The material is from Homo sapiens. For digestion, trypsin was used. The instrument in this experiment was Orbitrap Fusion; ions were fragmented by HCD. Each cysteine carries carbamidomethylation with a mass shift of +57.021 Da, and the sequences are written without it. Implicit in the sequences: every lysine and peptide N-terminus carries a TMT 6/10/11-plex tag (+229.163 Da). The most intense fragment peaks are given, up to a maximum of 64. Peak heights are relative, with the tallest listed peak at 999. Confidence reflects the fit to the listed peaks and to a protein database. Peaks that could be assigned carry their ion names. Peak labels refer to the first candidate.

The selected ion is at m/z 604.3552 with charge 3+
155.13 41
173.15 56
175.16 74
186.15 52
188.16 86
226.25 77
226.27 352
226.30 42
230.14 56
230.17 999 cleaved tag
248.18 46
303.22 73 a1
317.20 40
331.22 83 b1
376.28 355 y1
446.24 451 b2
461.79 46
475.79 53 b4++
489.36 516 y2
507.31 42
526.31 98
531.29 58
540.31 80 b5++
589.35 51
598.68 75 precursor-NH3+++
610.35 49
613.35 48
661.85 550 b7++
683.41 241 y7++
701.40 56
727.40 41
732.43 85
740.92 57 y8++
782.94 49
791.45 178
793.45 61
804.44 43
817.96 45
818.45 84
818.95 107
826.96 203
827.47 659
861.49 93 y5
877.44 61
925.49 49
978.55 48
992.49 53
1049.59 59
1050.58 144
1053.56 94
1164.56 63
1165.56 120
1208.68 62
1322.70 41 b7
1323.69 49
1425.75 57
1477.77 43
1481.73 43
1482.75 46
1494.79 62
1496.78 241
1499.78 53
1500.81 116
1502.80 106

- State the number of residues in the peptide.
  Its length is 9 residues.

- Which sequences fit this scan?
  TDFKEQDIK
Match probability: 99%

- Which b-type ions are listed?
  b1, b2, b4, b5 and b7.